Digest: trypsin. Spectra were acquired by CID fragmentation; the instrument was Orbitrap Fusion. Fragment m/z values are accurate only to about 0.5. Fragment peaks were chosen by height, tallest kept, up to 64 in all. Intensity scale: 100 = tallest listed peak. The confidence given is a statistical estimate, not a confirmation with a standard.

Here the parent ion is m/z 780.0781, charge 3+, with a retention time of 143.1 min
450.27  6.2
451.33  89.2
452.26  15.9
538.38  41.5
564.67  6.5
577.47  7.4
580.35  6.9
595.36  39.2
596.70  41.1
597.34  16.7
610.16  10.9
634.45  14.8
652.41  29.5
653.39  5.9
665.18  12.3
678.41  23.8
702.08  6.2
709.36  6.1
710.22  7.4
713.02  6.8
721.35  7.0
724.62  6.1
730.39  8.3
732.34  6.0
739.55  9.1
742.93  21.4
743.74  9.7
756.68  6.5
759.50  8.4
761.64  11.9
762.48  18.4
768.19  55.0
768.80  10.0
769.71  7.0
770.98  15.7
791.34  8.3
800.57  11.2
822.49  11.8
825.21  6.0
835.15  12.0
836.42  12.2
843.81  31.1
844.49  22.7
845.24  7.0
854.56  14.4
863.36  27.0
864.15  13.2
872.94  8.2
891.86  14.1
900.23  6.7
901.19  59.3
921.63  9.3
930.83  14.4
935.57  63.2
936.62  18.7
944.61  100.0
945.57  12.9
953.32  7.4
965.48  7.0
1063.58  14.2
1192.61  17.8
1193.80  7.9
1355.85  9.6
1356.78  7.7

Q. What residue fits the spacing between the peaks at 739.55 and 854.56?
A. The residue mass of aspartate (D) is 115.03, which matches the gap of 115.01.

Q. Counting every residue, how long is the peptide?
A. Number of residues: 15.

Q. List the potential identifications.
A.
* [+304.2071]-FQELIQEYEDSGGSK[+304.2071] (prob. 0.99)

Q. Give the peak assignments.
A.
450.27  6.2 unknown
451.33  89.2 y1
452.26  15.9 unknown
538.38  41.5 y2
564.67  6.5 unknown
577.47  7.4 y3-H2O
580.35  6.9 b2
595.36  39.2 y3
596.70  41.1 b7++
597.34  16.7 unknown
610.16  10.9 unknown
634.45  14.8 y4-H2O
652.41  29.5 y4
653.39  5.9 y4 isotope
665.18  12.3 unknown
678.41  23.8 b8++
702.08  6.2 unknown
709.36  6.1 b3
710.22  7.4 unknown
713.02  6.8 unknown
721.35  7.0 y5-H2O
724.62  6.1 unknown
730.39  8.3 unknown
732.34  6.0 unknown
739.55  9.1 y5
742.93  21.4 b9++
743.74  9.7 unknown
756.68  6.5 unknown
759.50  8.4 unknown
761.64  11.9 unknown
762.48  18.4 unknown
768.19  55.0 unknown
768.80  10.0 unknown
769.71  7.0 unknown
770.98  15.7 unknown
791.34  8.3 unknown
800.57  11.2 b10++
822.49  11.8 b4
825.21  6.0 unknown
835.15  12.0 b11-H2O++
836.42  12.2 y6-H2O
843.81  31.1 b11++
844.49  22.7 unknown
845.24  7.0 unknown
854.56  14.4 y6
863.36  27.0 unknown
864.15  13.2 unknown
872.94  8.2 unknown
891.86  14.1 unknown
900.23  6.7 unknown
901.19  59.3 b13++
921.63  9.3 unknown
930.83  14.4 unknown
935.57  63.2 b5
936.62  18.7 b5 isotope
944.61  100.0 b14++
945.57  12.9 unknown
953.32  7.4 unknown
965.48  7.0 y7-H2O
1063.58  14.2 b6
1192.61  17.8 b7
1193.80  7.9 b7 isotope
1355.85  9.6 b8
1356.78  7.7 b8 isotope

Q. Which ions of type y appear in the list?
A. y1, y2, y3, y4, y5 and y6.

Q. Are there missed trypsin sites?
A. No missed cleavages.

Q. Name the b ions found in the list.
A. b2, b3, b4, b5, b6, b7, b8, b9, b10, b11, b13 and b14.

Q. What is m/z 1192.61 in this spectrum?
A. m/z: 1192.61 | Ion: b7 | Description: the first 7 residues (FQELIQE), charge 1+